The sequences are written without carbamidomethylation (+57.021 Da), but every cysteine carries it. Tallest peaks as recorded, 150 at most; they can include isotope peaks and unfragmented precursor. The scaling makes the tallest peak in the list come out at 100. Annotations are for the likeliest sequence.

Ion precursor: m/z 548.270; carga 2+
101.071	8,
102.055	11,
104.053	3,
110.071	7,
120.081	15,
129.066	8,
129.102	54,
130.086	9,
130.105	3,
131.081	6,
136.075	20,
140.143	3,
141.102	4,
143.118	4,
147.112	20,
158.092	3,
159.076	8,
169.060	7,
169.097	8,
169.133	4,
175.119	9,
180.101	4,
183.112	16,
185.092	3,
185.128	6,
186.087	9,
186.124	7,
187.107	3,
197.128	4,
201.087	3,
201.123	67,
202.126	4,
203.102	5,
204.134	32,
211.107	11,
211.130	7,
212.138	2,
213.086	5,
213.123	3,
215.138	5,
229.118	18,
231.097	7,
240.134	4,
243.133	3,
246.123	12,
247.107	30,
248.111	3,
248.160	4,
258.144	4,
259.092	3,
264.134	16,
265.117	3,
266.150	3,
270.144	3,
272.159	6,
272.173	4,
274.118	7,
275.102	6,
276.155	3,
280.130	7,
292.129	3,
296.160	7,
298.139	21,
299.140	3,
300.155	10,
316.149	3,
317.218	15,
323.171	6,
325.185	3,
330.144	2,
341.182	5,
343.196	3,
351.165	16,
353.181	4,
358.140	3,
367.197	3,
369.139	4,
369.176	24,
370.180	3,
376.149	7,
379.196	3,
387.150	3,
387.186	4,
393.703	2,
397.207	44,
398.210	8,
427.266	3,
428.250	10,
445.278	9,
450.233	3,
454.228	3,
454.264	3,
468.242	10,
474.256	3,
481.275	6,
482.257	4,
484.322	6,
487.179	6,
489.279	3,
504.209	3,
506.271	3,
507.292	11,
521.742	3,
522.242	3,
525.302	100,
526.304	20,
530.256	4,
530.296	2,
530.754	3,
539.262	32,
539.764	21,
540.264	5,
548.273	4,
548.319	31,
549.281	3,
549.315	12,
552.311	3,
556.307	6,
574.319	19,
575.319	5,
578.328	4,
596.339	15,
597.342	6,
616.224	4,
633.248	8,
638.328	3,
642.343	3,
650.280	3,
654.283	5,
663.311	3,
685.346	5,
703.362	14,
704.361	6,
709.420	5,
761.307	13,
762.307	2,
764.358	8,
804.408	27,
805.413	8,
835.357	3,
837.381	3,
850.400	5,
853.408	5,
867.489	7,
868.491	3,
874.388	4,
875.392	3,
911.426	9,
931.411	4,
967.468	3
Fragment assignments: 147.112 (y1) | 204.134 (y2) | 317.218 (y3) | 445.278 (y4) | 574.319 (y5) | 703.362 (y6) | 804.408 (y7) | 967.468 (y8) | 292.129 (b2) | 129.102 (y1-H2O) | 130.086 (y1-NH3) | 186.124 (y2-H2O) | 187.107 (y2-NH3) | 427.266 (y4-H2O) | 428.250 (y4-NH3) | 556.307 (y5-H2O) | 685.346 (y6-H2O) | 393.703 (y7-H2O++) | 274.118 (b2-H2O) | 275.102 (b2-NH3) | 376.149 (b3-NH3) | 504.209 (b4-H2O) | 633.248 (b5-H2O) | 761.307 (b6-H2O) | 874.388 (b7-H2O) | 931.411 (b8-H2O) | 101.071 (a1) | 264.134 (a2) | 539.262 (precursor-H2O++) | 369.139 (EEQ-H2O internal) | 387.150 (EEQ internal) | 102.055 (imm. E) | 136.075 (imm. Y) | 130.105 (y1-H2O isotope) | 539.764 (precursor-H2O++ isotope) | 540.264 (precursor-H2O++ 2nd isotope) | 575.319 (y5 isotope) | 704.361 (y6 isotope) | 762.307 (b6-H2O isotope) | 805.413 (y7 isotope) | 875.392 (b7-H2O isotope)
Best candidate: QYTEEQLGK
Estimated confidence: very high, 99%
Modified residues: none
Bonds covered: 8 of 8
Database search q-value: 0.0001
From protein: Endophilin-B1-like isoform X1 (LOC116304926, A0A6P8IU63)
Precursor neutral mass: 1094.525 Da

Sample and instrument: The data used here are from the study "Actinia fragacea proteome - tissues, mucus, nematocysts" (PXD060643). Sample organism: Actinia fragacea. Recorded for this sample: material: nematocysts; extract: SDT buffer protein extract, trypsin digest. enzyme=trypsin. Data acquired on Q Exactive HF.